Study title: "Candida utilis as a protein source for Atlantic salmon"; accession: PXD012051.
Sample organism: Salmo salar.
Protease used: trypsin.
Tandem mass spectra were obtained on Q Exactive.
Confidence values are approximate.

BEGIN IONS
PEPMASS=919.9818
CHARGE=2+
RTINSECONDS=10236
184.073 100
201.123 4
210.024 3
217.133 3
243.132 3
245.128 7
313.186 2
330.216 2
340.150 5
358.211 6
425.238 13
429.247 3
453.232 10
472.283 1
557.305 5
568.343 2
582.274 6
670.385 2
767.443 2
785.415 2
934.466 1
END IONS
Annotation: b3 (340.15), a4 (425.24), b4 (453.23), b5 (582.27), y8 (934.47)
Best hit: [-17.0265]-QIDIEIPIPFIAQLDM [0.90]
Modifications: cyclisation to pyroglutamate on the N-terminus; Elemental formula: C86H135N17O25S; Intensity explained: 19%; Bond coverage: 4 of 15; Protein: Apolipoprotein B-100 (LOC106571178, A0A1S3M854); Residues: 3298-3313; Protein's organism: Salmo salar; Observed mass: 1837.949 Da